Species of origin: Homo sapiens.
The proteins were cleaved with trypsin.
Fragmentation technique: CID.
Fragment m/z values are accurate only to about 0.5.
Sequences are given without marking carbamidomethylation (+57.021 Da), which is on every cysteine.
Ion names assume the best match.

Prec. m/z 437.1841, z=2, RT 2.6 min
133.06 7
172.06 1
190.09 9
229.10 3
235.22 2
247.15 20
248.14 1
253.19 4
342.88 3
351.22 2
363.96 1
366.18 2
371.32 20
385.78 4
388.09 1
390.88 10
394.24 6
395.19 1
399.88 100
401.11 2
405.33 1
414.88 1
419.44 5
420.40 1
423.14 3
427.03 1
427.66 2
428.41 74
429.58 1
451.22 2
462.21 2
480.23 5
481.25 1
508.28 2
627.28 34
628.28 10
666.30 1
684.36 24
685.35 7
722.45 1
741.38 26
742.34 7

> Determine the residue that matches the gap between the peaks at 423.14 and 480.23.
Taking the difference yields 57.09, in agreement with glycine (G), residue mass 57.02.

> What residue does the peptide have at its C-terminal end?
G = glycine.

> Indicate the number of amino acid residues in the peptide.
Residues: 12.

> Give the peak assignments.
y2 at 133.06 | y3 at 190.09 | y4 at 247.15 | y5 at 394.24 | y6 at 451.22 | b6 at 423.14 | b7 at 480.23 | b8 at 627.28 | b9 at 684.36 | b10 at 741.38 | b10++ at 371.32 | b11++ at 399.88 | y4-H2O at 229.10 | b7-H2O at 462.21 | b11-H2O++ at 390.88 | precursor-H2O++ at 428.41 | b7 isotope at 481.25 | b8 isotope at 628.28 | b9 isotope at 685.35 | b10 isotope at 742.34

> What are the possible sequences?
1. HGGGGGGFGGGG (confidence 0.99)

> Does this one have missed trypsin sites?
No missed cleavages.